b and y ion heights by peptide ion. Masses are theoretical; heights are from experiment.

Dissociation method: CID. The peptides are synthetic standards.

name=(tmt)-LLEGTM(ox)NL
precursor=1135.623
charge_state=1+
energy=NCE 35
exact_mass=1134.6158
343.254|12 b1
456.338|35 b2
551.249|1 y5
585.381|100 b3
642.402|26 b4
680.292|3 y6
743.450|65 b5
793.376|20 y7
890.485|37 b6
1004.528|59 b7

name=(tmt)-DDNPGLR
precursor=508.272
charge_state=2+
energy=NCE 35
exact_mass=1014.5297
175.119|12 y1
288.203|2 y2
336.177|3 y6 2+
345.197|18 b1
442.277|16 y4
460.224|100 b2
556.320|93 y5
574.267|33 b3
671.320|18 b4
728.341|24 b5
841.425|20 b6

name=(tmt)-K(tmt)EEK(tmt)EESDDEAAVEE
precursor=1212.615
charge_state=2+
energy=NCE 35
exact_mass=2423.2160
587.428|3 b1
716.471|7 b2
774.448|3 b7 2+
831.961|61 b8 2+
845.513|6 b3
889.475|100 b9 2+
953.996|32 b10 2+
989.515|41 b11 2+
1025.033|83 b12 2+
1074.567|61 b13 2+
1139.089|33 b14 2+
1331.814|3 b5
1460.856|3 b6
1579.717|3 y12
1662.915|3 b8
1708.760|2 y13
1777.942|2 b9
1837.802|1 y14

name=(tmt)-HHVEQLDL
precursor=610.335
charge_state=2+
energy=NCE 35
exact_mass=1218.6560
360.213|1 y3
367.229|7 b1
430.732|45 b5 2+
487.274|24 b6 2+
488.271|11 y4
504.288|7 b2
544.788|100 b7 2+
603.356|11 b3
732.399|10 b4
853.441|2 y7
860.458|4 b5

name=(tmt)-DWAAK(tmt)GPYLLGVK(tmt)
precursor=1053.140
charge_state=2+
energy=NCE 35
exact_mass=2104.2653
345.197|5 b1
376.276|13 y1
475.344|3 y2
531.276|4 b2
532.366|15 y3
602.314|7 b3
645.450|11 y4
673.351|6 b4
674.377|7 b8 2+
716.968|11 y9 2+
730.919|5 b9 2+
752.487|10 y10 2+
758.534|6 y5
787.461|5 b10 2+
788.005|8 y11 2+
815.971|14 b11 2+
865.506|9 b12 2+
881.045|100 y12 2+
921.597|4 y6
1018.650|13 y7
1030.609|33 b5
1075.671|27 y8
1087.630|11 b6
1347.746|6 b8
1432.929|9 y9
1460.830|9 b9
1503.966|6 y10
1573.914|11 b10
1575.003|10 y11
1630.936|4 b11
1730.004|9 b12
1761.083|4 y12

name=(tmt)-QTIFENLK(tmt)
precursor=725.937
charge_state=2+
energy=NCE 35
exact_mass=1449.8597
358.229|46 b1
376.276|46 y1
459.276|42 b2
489.360|19 y2
572.361|58 b3
603.403|56 y3
719.429|18 b4
732.445|19 y4
848.472|46 b5
879.514|100 y5
962.514|29 b6
992.598|34 y6
1075.599|38 b7
1093.646|78 y7

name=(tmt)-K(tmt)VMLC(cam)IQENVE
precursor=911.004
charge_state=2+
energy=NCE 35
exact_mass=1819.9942
545.829|7 b5 2+
587.428|5 b1
602.372|7 b6 2+
618.273|1 y5
666.401|24 b7 2+
686.497|4 b2
731.357|38 y6
787.944|94 b9 2+
817.537|5 b3
837.478|100 b10 2+
930.621|7 b4
1090.652|4 b5
1203.736|8 b6
1331.794|5 b7
1460.837|2 b8

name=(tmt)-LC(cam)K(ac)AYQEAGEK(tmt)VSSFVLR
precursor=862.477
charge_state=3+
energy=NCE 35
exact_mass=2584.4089
288.203|2 y2
311.190|2 y5 2+
337.199|1 b3 2+
343.254|18 b1
354.706|1 y6 2+
372.717|5 b4 2+
387.271|8 y3
404.240|3 y7 2+
454.249|3 b5 2+
503.285|8 b2
518.278|3 b6 2+
534.340|14 y4
582.800|40 b7 2+
618.318|17 b8 2+
621.372|17 y5
646.829|11 b9 2+
647.390|16 y9 2+
673.390|34 b3
675.901|34 y10 2+
708.404|36 y6
711.350|100 b10 2+
744.428|54 b4
775.941|26 y12 2+
807.472|27 y7
839.970|63 y13 2+
889.979|20 b11 2+
907.491|27 b5
921.502|37 y14 2+
939.513|38 b12 2+
957.020|24 y15 2+
983.029|14 b13 2+
1026.545|18 b14 2+
1035.549|28 b6
1042.073|27 y16 2+
1100.080|23 b15 2+
1122.088|54 y17 2+
1149.614|51 b16 2+
1164.592|45 b7
1206.156|67 b17 2+
1235.629|12 b8
1292.651|8 b9
1293.773|11 y9
1350.794|15 y10
1421.831|19 y11
1550.874|7 y12
1678.932|3 y13
1841.996|1 y14
1913.033|1 y15